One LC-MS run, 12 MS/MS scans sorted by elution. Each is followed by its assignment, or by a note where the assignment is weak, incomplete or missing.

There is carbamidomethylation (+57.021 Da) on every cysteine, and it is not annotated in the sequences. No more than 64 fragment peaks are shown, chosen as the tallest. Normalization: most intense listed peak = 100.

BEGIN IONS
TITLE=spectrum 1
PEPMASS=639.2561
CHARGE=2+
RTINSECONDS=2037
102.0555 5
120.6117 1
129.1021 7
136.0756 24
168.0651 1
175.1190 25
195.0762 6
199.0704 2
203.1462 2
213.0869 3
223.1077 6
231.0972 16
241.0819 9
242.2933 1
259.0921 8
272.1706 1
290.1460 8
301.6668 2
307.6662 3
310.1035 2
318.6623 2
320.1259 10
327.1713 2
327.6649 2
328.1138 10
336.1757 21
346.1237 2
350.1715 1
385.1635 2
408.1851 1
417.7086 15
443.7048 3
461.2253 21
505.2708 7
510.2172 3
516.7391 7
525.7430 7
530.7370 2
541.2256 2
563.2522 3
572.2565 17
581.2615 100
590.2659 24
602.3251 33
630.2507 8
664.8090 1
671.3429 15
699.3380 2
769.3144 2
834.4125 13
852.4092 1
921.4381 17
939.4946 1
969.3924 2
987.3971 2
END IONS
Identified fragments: 175.1190 y1, 290.1460 y2, 505.2708 y4, 602.3251 y5, 301.6668 y5++, 769.3144 y6, 385.1635 y6++, 510.2172 y8++, 259.0921 b2, 346.1237 b3, 671.3429 y6-H3PO4, 336.1757 y6-H3PO4++, 834.4125 y7-H3PO4, 417.7086 y7-H3PO4++, 921.4381 y8-H3PO4, 461.2253 y8-H3PO4++, 525.7430 y9-H3PO4++, 241.0819 b2-H2O, 328.1138 b3-H2O, 102.0555 a1, 231.0972 a2, 590.2659 precursor-H3PO4++, 630.2507 precursor-H2O++, 136.0756 imm. Y
Proposed peptides:
1. EESYS(ph)PSKDR (almost certain)
Precursor mass error: +0.3 ppm
Explained intensity: 60%

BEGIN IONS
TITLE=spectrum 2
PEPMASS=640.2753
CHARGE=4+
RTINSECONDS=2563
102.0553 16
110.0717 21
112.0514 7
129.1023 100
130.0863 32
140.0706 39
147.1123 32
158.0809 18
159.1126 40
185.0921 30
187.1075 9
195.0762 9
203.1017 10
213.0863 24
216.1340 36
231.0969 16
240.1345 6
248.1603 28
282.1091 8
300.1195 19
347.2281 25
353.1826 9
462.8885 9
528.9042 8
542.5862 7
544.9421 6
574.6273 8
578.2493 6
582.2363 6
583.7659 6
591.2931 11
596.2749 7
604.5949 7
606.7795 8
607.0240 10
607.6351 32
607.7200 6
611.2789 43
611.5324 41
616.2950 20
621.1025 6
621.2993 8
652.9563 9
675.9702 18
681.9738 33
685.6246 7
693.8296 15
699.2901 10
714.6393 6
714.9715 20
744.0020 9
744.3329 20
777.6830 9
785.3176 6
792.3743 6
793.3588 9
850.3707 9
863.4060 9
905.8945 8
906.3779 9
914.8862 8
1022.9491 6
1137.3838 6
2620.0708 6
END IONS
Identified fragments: 147.1123 y1, 248.1603 y2, 347.2281 y3, 591.2931 y5, 792.3743 y7, 863.4060 y8, 693.8296 y12++, 462.8885 y12+++, 685.6246 y17+++, 714.6393 y18+++, 231.0969 b2, 129.1023 y1-H2O, 130.0863 y1-NH3, 616.2950 y11-H2O++, 850.3707 y15-H3PO4++, 914.8862 y16-H3PO4++, 213.0863 b2-H2O, 300.1195 b3-H2O, 744.3329 b7-NH3, 102.0553 a1, 203.1017 a2, 110.0717 imm. H
Proposed peptides:
1. ETSVSKEDT(ph)DHEEKASNEDVTK (highly likely)
Precursor mass error: +0.6 ppm
Explained intensity: 43%

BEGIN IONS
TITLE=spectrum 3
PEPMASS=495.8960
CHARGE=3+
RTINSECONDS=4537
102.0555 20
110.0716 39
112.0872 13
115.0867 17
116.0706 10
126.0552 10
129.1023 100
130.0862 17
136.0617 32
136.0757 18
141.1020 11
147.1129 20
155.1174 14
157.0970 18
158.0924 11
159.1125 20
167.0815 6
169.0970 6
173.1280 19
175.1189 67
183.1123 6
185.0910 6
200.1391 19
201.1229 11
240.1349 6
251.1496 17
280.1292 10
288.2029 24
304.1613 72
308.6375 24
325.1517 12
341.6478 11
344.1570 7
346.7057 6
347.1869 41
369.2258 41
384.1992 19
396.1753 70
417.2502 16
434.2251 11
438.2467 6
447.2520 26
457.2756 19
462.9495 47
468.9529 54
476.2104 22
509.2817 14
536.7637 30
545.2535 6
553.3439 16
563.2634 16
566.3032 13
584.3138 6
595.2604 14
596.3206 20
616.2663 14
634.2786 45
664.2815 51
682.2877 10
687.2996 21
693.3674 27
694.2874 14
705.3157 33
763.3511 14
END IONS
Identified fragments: 175.1189 y1, 304.1613 y2, 476.2104 y4, 634.2786 y6, 705.3157 y7, 595.2604 b5, 682.2877 b6, 341.6478 b6++, 158.0924 y1-NH3, 280.1292 y5-H2O++, 616.2663 y6-H2O, 308.6375 y6-H2O++, 687.2996 y7-H2O, 344.1570 y7-H2O++, 384.1992 b4-H3PO4, 584.3138 b6-H3PO4, 664.2815 b6-H2O, 763.3511 b7-H2O, 102.0555 imm. E, 112.0872 imm. R-NH3
Proposed peptides:
1. SRS(ph)ALSVAGTGDER (more likely than not)
2. S(ph)RSALSVAGTGDER (less likely)
The peaks do not settle the modification site.

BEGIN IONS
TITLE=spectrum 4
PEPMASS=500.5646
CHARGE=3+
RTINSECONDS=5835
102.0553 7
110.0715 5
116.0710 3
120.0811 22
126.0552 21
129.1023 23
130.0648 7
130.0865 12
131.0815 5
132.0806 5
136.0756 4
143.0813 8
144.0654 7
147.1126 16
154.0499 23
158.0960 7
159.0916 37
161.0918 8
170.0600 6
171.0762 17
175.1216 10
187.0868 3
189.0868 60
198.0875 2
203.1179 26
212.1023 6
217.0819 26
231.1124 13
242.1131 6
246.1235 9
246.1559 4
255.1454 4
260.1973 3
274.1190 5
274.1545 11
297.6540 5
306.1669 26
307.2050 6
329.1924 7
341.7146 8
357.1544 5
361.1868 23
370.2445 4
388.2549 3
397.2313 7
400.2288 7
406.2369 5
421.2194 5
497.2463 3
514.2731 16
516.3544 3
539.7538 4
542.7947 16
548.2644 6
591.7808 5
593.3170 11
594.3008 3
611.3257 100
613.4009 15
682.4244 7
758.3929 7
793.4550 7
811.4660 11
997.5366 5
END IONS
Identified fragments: 147.1126 y1, 260.1973 y2, 388.2549 y3, 516.3544 y4, 613.4009 y5, 307.2050 y5++, 548.2644 y8++, 591.7808 y9++, 217.0819 b2, 129.1023 y1-H2O, 130.0865 y1-NH3, 370.2445 y3-H2O, 682.4244 y6-H3PO4, 341.7146 y6-H3PO4++, 811.4660 y7-H3PO4, 406.2369 y7-H3PO4++, 997.5366 y8-H3PO4, 539.7538 y8-NH3++, 542.7947 y9-H3PO4++, 593.3170 y10-H3PO4++, 189.0868 a2, 102.0553 imm. E, 159.0916 imm. W
Proposed peptides:
1. SETSWES(ph)PKQIK (almost certain)
Precursor mass error: +1.0 ppm
Explained intensity: 38%

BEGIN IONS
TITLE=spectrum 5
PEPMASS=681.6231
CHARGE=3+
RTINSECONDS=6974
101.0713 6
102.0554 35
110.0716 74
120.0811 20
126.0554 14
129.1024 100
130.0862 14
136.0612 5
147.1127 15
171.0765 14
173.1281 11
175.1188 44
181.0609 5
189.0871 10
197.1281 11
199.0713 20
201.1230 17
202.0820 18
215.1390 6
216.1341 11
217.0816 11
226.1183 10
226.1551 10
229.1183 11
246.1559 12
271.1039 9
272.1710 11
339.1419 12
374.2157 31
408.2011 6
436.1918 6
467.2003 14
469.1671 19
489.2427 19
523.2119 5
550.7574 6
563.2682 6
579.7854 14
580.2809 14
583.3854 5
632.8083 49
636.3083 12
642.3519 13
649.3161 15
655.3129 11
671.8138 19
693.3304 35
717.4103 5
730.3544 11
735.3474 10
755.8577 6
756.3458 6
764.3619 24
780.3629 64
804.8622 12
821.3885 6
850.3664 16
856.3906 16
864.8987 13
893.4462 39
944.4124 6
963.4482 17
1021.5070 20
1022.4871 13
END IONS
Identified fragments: 175.1188 y1, 246.1559 y2, 374.2157 y3, 489.2427 y4, 636.3083 y5, 693.3304 y6, 780.3629 y7, 893.4462 y8, 1021.5070 y9, 579.7854 y10++, 217.0816 b2, 671.8138 y12-NH3++, 764.3619 y14-H3PO4++, 821.3885 y15-H3PO4++, 864.8987 y16-H3PO4++, 199.0713 b2-H2O, 850.3664 b16-H3PO4++, 102.0554 a1, 189.0871 a2, 173.1281 internal LS-CO, 201.1230 internal LS, 202.0820 internal SN, 339.1419 internal SNH, 467.2003 internal SNHQ, 101.0713 imm. Q, 110.0716 imm. H, 120.0811 imm. F
Proposed peptides:
1. ESSNS(ph)VSNHQLSGFDQAR (more likely than not)
2. ESSNSVS(ph)NHQLSGFDQAR (less likely)
The peaks do not settle the modification site.

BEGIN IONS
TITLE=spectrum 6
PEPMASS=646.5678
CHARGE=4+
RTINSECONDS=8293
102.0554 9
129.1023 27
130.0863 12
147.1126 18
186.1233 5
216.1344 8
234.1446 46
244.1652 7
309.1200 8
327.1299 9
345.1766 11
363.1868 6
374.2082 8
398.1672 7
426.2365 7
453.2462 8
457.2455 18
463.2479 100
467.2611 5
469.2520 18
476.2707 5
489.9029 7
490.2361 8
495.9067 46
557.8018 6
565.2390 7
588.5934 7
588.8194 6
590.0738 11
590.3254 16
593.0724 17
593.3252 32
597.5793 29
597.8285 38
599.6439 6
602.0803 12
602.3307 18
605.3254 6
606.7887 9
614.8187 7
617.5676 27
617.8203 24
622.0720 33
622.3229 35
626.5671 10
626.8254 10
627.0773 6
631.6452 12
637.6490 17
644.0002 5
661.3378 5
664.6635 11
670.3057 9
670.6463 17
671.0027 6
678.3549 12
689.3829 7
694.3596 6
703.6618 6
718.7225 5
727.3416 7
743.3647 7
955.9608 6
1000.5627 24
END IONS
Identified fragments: 147.1126 y1, 234.1446 y2, 363.1868 y3, 476.2707 y4, 689.3829 y6, 1000.5627 y9, 670.3057 b17+++, 129.1023 y1-H2O, 130.0863 y1-NH3, 216.1344 y2-H2O, 345.1766 y3-H2O, 955.9608 b17-H3PO4++, 622.0720 precursor-H3PO4++++, 426.2365 internal PTIN, 102.0554 imm. E, 622.3229 precursor-H3PO4++++ isotope, 670.6463 b17+++ isotope
Proposed peptides:
1. RGRLPNNSSRPS(ph)T(ph)PTINVLESK (less likely)
2. RGRLPNNSS(ph)RPST(ph)PTINVLESK (less likely)
3. RGRLPNNS(ph)SRPST(ph)PTINVLESK (less likely)
4. RGRLPNNS(ph)S(ph)RPSTPTINVLESK (less likely)
The peaks do not settle the modification site.

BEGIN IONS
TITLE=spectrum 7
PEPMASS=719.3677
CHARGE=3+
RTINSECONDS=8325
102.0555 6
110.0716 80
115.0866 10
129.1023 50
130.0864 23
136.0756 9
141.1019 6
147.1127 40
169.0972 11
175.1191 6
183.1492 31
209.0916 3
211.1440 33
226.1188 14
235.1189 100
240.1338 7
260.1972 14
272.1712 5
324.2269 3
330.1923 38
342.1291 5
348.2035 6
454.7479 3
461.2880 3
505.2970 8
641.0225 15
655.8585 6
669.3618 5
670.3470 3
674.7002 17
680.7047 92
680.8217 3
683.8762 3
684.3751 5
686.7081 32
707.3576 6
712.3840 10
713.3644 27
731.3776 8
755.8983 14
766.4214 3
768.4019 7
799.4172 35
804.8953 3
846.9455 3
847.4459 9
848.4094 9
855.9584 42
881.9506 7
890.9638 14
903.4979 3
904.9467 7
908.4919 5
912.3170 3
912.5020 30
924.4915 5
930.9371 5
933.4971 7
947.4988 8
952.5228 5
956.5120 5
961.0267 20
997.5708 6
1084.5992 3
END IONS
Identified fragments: 147.1127 y1, 260.1972 y2, 505.2970 y5, 804.8953 y16++, 848.4094 y17++, 904.9467 y18++, 235.1189 b2, 348.2035 b3, 461.2880 b4, 129.1023 y1-H2O, 130.0864 y1-NH3, 997.5708 y10-H3PO4, 683.8762 y14-H3PO4++, 712.3840 y15-H3PO4++, 755.8983 y16-H3PO4++, 799.4172 y17-H3PO4++, 855.9584 y18-H3PO4++, 912.5020 y19-H3PO4++, 961.0267 y20-H3PO4++, 330.1923 b3-H2O, 731.3776 b8-H2O, 686.7081 precursor-H3PO4+++, 713.3644 precursor-H2O+++, 183.1492 internal PL-CO, 211.1440 internal PL, 226.1188 internal PQ, 324.2269 internal PLL, 110.0716 imm. H, 684.3751 y14-H3PO4++ isotope
Proposed peptides:
1. HPLLSSGGPQSPLRGS(ph)TGSLK (about even)
2. HPLLSSGGPQS(ph)PLRGSTGSLK (about even)
The peaks do not settle the modification site.

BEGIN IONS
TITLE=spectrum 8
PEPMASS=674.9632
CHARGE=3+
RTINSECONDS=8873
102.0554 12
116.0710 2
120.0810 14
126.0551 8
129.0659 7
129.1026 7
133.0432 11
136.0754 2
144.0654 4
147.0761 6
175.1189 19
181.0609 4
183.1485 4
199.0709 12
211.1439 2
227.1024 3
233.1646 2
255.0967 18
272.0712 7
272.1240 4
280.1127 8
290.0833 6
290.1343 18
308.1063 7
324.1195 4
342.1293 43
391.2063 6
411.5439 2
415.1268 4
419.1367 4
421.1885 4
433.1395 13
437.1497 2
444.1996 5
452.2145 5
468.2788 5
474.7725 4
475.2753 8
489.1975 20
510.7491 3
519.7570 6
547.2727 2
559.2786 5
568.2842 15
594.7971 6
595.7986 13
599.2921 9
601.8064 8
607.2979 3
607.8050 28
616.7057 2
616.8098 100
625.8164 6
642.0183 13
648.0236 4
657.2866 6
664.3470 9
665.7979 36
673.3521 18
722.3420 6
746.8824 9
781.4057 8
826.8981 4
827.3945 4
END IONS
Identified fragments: 175.1189 y1, 468.2788 y3, 781.4057 y6, 391.2063 y6++, 665.7979 y11++, 722.3420 y12++, 144.0654 b1, 433.1395 b3, 519.7570 y9-H3PO4++, 568.2842 y10-H3PO4++, 616.8098 y11-H3PO4++, 657.2866 y11-NH3++, 673.3521 y12-H3PO4++, 746.8824 y13-H3PO4++, 826.8981 y14-H3PO4++, 255.0967 b2-H2O, 415.1268 b3-H2O, 116.0710 a1, 183.1485 internal LP-CO, 211.1439 internal LP, 280.1127 internal CF-CO, 308.1063 internal CF, 419.1367 internal ECF-H2O, 421.1885 internal CFL, 437.1497 internal ECF, 607.2979 internal PSEHR, 102.0554 imm. E, 120.0810 imm. F, 133.0432 imm. C(cam), 827.3945 y14-H3PO4++ isotope
Proposed peptides:
1. (ac)-TECFLPPTSS(ph)PSEHRR (more likely than not)
2. (ac)-TECFLPPTS(ph)SPSEHRR (less likely)
3. (ac)-TECFLPPT(ph)SSPSEHRR (less likely)
The peaks do not settle the modification site.

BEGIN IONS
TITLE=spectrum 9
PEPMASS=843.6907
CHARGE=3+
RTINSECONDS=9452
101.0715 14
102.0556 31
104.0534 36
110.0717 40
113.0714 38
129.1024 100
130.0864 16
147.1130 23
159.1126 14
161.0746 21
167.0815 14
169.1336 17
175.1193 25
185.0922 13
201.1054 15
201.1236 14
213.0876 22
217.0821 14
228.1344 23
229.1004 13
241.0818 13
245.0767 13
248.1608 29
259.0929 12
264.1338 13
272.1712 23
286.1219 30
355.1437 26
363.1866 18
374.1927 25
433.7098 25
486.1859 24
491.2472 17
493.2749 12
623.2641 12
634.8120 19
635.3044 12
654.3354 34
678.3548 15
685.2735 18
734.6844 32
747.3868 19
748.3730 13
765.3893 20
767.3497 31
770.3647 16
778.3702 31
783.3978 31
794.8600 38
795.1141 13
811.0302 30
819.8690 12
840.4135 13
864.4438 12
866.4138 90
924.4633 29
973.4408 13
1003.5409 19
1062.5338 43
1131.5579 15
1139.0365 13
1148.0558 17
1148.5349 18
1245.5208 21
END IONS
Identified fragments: 175.1193 y1, 272.1712 y2, 654.3354 y6, 866.4138 y8, 433.7098 y8++, 1062.5338 y10, 973.4408 y18++, 229.1004 b2, 286.1219 b3, 1131.5579 y11-H3PO4, 634.8120 y12-H3PO4++, 783.3978 y15-H3PO4++, 840.4135 y16-H3PO4++, 924.4633 y18-H3PO4++, 486.1859 b5-H3PO4, 685.2735 b13-H3PO4++, 201.1054 a2, 811.0302 precursor-H3PO4+++, 104.0534 imm. M, 110.0717 imm. H
Proposed peptides:
1. MPGMS(ph)PANPSLHS(ph)PVPDASHSPR (almost certain)
Precursor mass error: +4.9 ppm
Explained intensity: 38%

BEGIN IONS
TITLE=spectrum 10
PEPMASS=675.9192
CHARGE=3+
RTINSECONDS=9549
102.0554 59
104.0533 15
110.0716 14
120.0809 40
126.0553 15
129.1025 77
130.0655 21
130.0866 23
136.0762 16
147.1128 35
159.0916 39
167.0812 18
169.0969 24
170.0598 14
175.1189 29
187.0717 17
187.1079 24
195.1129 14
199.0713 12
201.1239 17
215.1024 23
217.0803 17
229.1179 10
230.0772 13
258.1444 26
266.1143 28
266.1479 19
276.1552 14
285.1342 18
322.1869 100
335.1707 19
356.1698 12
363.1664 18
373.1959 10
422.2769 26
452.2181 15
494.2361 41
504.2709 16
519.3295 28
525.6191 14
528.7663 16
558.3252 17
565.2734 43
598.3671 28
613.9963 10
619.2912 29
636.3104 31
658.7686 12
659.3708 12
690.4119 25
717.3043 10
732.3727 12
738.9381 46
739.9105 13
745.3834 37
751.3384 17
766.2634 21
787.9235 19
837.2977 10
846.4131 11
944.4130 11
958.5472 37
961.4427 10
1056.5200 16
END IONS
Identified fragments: 175.1189 y1, 322.1869 y2, 494.2361 y4, 565.2734 y5, 636.3104 y6, 751.3384 y7, 215.1024 b2, 187.1079 a2, 102.0554 imm. E, 120.0809 imm. F
Proposed peptides:
1. VDSEGDFS(ph)ENDDAAGDFR (more likely than not)
2. VDS(ph)EGDFSENDDAAGDFR (less likely)
The peaks do not settle the modification site.

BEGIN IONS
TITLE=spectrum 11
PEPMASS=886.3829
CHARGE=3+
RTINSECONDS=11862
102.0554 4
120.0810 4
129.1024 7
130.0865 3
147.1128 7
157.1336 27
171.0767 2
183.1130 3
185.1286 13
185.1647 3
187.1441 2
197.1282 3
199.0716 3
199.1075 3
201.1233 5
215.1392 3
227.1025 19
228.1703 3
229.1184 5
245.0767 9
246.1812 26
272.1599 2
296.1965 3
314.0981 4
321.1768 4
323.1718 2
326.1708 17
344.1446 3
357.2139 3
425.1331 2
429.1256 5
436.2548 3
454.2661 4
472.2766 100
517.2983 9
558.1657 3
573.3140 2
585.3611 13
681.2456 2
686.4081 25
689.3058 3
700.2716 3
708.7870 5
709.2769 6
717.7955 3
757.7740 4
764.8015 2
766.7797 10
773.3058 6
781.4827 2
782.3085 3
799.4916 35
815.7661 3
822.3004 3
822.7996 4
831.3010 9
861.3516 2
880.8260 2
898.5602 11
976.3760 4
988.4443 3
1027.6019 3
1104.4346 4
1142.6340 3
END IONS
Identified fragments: 147.1128 y1, 246.1812 y2, 472.2766 y4, 585.3611 y5, 686.4081 y6, 799.4916 y7, 898.5602 y8, 1027.6019 y9, 1142.6340 y10, 185.1286 b2, 272.1599 b3, 689.3058 b6, 861.3516 b8, 976.3760 b9, 1104.4346 b10, 815.7661 b14++, 129.1024 y1-H2O, 130.0865 y1-NH3, 228.1703 y2-H2O, 357.2139 y3-H2O, 781.4827 y7-H2O, 454.2661 b5-H3PO4, 766.7797 b14-H3PO4++, 831.3010 b15-H3PO4++, 157.1336 a2, 183.1130 internal LS-H2O, 187.1441 internal LT-CO, 197.1282 internal LT-H2O, 199.1075 internal PE-CO, 201.1233 internal LS, 215.1392 internal LT, 227.1025 internal PE, 229.1184 internal EV, 245.0767 internal ED, 326.1708 internal PEV, 344.1446 internal DEV, 102.0554 imm. E
Proposed peptides:
1. ALSS(ph)LHGDDQDS(ph)EDEVLTIPEVK (highly likely)
2. ALS(ph)SLHGDDQDS(ph)EDEVLTIPEVK (less likely)
The peaks do not settle the modification site.
Precursor mass error: +2.8 ppm
Explained intensity: 80%

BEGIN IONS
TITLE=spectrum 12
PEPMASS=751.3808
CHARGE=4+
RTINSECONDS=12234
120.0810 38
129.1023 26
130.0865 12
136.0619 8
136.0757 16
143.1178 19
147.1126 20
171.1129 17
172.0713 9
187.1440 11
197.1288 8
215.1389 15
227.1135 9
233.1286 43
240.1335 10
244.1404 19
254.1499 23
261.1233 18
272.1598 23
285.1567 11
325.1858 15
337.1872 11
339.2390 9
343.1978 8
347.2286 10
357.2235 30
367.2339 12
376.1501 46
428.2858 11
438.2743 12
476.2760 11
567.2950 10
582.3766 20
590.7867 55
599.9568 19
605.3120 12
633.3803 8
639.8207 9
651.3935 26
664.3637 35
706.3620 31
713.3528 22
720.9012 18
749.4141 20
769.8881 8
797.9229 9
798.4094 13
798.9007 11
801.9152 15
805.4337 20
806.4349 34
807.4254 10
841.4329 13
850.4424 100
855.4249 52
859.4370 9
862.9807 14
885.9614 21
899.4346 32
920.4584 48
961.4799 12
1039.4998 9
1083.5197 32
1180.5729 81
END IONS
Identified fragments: 147.1126 y1, 347.2286 y3, 476.2760 y4, 605.3120 y5, 706.3620 y6, 805.4337 y7, 920.4584 y8, 1083.5197 y9, 1180.5729 y10, 590.7867 y10++, 244.1404 b2, 357.2235 b3, 582.3766 b5, 639.8207 b11++, 713.3528 b12++, 769.8881 b13++, 798.4094 b14++, 855.4249 b15++, 129.1023 y1-H2O, 130.0865 y1-NH3, 227.1135 b2-NH3, 651.3935 b6-H3PO4, 664.3637 b12-H3PO4++, 720.9012 b13-H3PO4++, 749.4141 b14-H3PO4++, 806.4349 b15-H3PO4++, 862.9807 b16-H3PO4++, 143.1178 internal LG-CO, 171.1129 internal LG, 172.0713 internal GN, 233.1286 internal PY-CO, 261.1233 internal PY, 285.1567 internal LGN, 325.1858 internal NLP, 339.2390 internal LPK, 376.1501 internal PYD, 120.0810 imm. F, 136.0757 imm. Y
Proposed peptides:
1. SRLPKS(ph)PPYTAFLGNLPYDVTEESIK (highly likely)
Precursor mass error: +3.4 ppm
Explained intensity: 68%

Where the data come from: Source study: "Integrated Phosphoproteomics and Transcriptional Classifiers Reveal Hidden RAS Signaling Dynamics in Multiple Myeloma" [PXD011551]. Sampled organism(s): Homo sapiens. The sample: health: multiple myeloma; strain: AMO-1; extract: phosphopeptide enrichment (Fe3+-IMAC). For digestion, trypsin was used. Fragmentation by HCD; spectra measured on Q Exactive Plus.